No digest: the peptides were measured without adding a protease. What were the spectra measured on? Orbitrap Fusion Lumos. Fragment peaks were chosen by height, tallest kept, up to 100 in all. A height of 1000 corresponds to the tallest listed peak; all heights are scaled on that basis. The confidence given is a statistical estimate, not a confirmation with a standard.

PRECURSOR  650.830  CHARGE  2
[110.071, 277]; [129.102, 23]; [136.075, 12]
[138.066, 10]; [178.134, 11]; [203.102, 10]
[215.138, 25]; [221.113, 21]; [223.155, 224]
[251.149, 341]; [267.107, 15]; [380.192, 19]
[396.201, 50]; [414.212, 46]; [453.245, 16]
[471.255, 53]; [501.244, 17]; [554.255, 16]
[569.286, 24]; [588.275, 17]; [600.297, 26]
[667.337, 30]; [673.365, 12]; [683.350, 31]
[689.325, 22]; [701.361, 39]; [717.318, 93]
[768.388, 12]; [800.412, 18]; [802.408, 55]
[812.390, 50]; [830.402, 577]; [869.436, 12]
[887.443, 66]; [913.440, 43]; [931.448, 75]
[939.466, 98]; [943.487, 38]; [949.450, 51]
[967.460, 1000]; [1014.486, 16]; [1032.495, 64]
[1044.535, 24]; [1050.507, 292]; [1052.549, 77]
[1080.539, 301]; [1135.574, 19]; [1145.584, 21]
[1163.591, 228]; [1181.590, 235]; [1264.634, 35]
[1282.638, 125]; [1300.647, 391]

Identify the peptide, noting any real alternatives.
1. HLYSSIEHLTT - secure, 99%

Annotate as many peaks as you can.
- 967.460: b8
- 830.402: b7
- 1300.647: p
- 251.149: b2
- 1080.539: b9
- 1050.507: y9
- 110.071: imm(H)
- 1181.590: b10
- 1163.591: y10
- 223.155: a2
- 939.466: a8
- 1052.549: a9
- 887.443: y8
- 1032.495: y9-H2O
- 802.408: a7
- 471.255: y4
- 949.450: b8-H2O
- 812.390: b7-H2O
- 396.201: b3-H2O
- 414.212: b3
- 701.361: b6
- 683.350: b6-H2O
- 600.297: y5
- 215.138: LT internal
- 221.113: y2
- 1145.584: y10-H2O
- 380.192: IEH internal
- 800.412: y7
- 501.244: b4
- 588.275: b5
- 453.245: y4-H2O
- 267.107: EH internal
- 673.365: a6
- 136.075: imm(Y)
- 869.436: y8-H2O
- 203.102: y2-H2O

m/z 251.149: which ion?
The identity of the m/z 251.149 peak is b2: the first 2 residues (HL), charge 1+.

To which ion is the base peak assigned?
The peak at m/z 967.460 comes from b8, that is, the first 8 residues (HLYSSIEH), charge 1+.